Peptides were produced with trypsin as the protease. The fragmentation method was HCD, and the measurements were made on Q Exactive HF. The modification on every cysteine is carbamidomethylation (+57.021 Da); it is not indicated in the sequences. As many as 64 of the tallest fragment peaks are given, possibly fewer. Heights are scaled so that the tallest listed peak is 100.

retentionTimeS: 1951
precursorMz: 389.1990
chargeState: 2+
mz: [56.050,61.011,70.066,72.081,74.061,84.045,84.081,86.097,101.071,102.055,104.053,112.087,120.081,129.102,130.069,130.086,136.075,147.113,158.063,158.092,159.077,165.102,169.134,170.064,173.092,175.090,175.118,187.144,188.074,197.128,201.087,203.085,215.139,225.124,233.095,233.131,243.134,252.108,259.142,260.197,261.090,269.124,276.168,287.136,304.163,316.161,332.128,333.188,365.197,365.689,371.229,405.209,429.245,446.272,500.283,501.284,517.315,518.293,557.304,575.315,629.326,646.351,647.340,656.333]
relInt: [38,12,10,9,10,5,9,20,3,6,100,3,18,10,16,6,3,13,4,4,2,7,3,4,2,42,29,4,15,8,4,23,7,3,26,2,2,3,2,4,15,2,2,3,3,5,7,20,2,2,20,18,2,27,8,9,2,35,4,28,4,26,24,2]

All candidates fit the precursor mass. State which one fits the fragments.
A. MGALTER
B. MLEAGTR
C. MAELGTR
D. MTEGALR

MAELGTR, labeled C.

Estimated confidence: 0.99
Fragment matches: 74.061 Imm-T, 84.045 Imm-E-H2O, 86.097 Imm-L/I, 102.055 Imm-E, 104.053 Imm-M, 112.087 Imm-R-NH3, 158.092 y1-NH3+, 159.077 GT internal, 173.092 AE-CO internal, 175.090 a2+, 175.118 y1+, 201.087 AE internal, 203.085 b2+, 215.139 EL-CO internal, 225.124 EL-H2O internal, 243.134 EL internal, 259.142 y2-NH3+, 276.168 y2+, 316.161 y3-NH3+, 332.128 b3+, 333.188 y3+, 429.245 y4-NH3+, 446.272 y4+, 557.304 y5-H2O+, 575.315 y5+, 629.326 y6-NH3+, 646.351 y6+